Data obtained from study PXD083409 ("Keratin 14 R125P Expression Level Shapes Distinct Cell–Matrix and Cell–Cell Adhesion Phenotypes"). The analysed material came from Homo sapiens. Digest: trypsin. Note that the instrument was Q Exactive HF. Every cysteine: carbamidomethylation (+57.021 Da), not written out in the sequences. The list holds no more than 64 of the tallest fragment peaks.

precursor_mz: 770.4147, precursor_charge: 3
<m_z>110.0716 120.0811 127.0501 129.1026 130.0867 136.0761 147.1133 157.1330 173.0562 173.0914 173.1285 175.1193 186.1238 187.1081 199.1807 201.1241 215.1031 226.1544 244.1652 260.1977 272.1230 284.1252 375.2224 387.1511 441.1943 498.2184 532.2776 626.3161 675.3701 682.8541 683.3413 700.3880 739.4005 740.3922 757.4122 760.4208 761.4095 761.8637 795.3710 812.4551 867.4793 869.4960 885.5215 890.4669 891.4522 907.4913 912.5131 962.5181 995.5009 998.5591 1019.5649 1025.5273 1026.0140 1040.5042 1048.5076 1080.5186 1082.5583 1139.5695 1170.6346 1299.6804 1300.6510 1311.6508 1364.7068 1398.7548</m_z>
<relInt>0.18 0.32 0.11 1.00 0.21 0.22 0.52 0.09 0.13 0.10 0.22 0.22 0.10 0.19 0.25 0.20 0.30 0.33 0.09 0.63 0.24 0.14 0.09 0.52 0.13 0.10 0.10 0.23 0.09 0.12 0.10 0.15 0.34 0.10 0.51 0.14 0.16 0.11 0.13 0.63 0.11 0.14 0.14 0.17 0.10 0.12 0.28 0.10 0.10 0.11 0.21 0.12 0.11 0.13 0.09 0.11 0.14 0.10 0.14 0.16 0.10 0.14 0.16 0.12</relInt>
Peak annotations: 129.1026: y1-H2O, 260.1977: y2, 812.4551: y15^2, 147.1133: y1, 387.1511: b4, 757.4122: y7, 739.4005: y7-H2O, 226.1544: int(PK), 215.1031: int(DV), 912.5131: y17^2, 272.1230: b3, 626.3161: int(PKVEGD), 173.1285: int(SL-CO), 1019.5649: y19^2, 130.0867: y1-NH3, 201.1241: int(SL), 187.1081: int(VS), 1299.6804: y12, 700.3880: y6, 1170.6346: y11, 284.1252: int(GPE), 1311.6508: b13, 173.0562: b2, 1398.7548: y13, 1025.5273: b20^2, 186.1238: int(KG), 740.3922: y7-NH3, 375.2224: y3
Plausible peptides:
1. GDVDVSLPKVEGDLKGPEVDIK [secure, 99%]
Modifications: none
Chemical formula: C101H169N25O36
Monoisotopic mass: 2308.2162 Da
Mass error: +2.6 ppm
Source protein: Neuroblast differentiation-associated protein AHNAK (AHNAK, Q09666)
Measured neutral mass: 2308.222 Da